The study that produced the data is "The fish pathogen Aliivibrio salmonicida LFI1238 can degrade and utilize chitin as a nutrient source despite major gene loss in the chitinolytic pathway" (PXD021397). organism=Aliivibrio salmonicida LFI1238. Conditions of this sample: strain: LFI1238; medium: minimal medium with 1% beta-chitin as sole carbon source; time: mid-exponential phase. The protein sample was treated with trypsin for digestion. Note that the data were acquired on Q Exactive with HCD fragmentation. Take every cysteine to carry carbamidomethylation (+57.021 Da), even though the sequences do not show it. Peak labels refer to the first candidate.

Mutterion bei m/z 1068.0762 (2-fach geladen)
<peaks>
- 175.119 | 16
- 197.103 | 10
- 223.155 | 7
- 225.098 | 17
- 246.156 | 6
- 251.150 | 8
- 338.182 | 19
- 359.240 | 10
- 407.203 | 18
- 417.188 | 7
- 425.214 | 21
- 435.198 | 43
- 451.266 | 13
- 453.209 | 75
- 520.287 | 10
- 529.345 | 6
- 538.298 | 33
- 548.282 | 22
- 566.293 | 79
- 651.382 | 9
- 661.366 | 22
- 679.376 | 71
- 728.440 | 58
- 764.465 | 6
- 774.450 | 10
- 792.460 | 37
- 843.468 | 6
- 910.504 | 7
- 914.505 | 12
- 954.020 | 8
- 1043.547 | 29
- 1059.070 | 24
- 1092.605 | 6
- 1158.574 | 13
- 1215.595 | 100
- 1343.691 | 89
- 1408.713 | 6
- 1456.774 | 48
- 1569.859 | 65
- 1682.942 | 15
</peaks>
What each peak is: y12 1215.595 | y13 1343.691 | b5 566.293 | b4 453.209 | b6 679.376 | y15 1569.859 | y7 728.440 | y14 1456.774 | b4-H2O 435.198 | b7 792.460 | b10-NH3++ 538.298 | y10 1043.547 | p-H2O++ 1059.070 | b6-H2O 661.366 | b5-H2O 548.282 | a4 425.214 | internal SHI 338.182 | internal SH 225.098 | y1 175.119 | y16 1682.942 | y11 1158.574 | internal SHIL 451.266 | y9 914.505 | internal SH-CO 197.103 | b7-H2O 774.450 | y3 359.240 | a6 651.382 | y18++ 954.020 | internal HI 251.150 | y17++ 910.504 | internal HI-CO 223.155 | y8 843.468 | a7 764.465 | y5 529.345 | y2 246.156 | b10 1092.605
Rank 1: EVSHILIKGDEADAQAVLAR - 99%
Monoisotopic mass: 2134.1382 Da | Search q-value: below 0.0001 | Protein match: Periplasmic chaperone PpiD (VSAL_I0823, B6EHK8) | Residues: 272-291 | Observed mass: 2134.138 Da